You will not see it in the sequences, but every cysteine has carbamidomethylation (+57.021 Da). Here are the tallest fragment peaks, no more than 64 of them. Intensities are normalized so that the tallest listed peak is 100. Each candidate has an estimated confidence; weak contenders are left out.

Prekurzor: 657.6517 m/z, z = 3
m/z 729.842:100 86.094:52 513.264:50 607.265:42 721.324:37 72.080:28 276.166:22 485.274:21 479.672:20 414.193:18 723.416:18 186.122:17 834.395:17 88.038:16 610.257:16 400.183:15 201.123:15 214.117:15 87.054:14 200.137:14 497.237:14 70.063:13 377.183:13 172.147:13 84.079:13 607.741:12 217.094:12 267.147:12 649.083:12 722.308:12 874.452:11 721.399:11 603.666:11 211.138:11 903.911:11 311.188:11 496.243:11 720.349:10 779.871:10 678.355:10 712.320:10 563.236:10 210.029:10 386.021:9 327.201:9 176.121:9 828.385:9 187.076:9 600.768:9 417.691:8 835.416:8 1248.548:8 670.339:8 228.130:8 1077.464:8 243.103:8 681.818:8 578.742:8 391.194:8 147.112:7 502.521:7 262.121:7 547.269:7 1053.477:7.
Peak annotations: 276.17 -> y2 +TR, 391.19 -> y3 +D, 607.27 -> y5 +TD, 720.35 -> y6 +I, 834.40 -> y7 +N, 1248.55 -> y11, 729.84 -> y13++ +PL, 414.19 -> b4, 513.26 -> b5 +V, 721.32 -> y13-NH3++, 496.24 -> b5-NH3, 485.27 -> a5, 186.12 -> internal NV-CO, 214.12 -> internal NV, 327.20 -> internal LNV, 400.18 -> internal LGDN, 497.24 -> internal PLGDN, 70.06 -> immonium P, 72.08 -> immonium V, 86.09 -> immonium L/I, 87.05 -> immonium N, 88.04 -> immonium D
Ranking: {"ADLNVPLGDNQNITDDTR": "90%"}
PTMs: none
Theoretical neutral mass: 1969.9341 Da
Precursor error: -0.4 ppm
Share of listed intensity explained: 55%
Bond coverage: 8 of 17
Measured neutral mass: 1969.933 Da
Residues the ladder does not order: A1-N4, P6-L7, G8-Q11, T14-D15, T17-R18

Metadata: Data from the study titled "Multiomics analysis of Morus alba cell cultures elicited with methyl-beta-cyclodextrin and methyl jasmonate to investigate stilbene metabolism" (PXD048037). Derived from Morus alba. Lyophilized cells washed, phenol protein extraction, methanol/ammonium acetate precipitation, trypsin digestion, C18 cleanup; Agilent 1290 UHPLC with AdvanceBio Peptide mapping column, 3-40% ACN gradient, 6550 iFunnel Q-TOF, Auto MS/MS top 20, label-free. Sample details: material: suspension culture cells; extract: total protein, phenol extraction, tryptic digest. The protein sample was treated with trypsin for digestion. Instrument: 6550 iFunnel Q-TOF LC/MS; fragmentation: CID.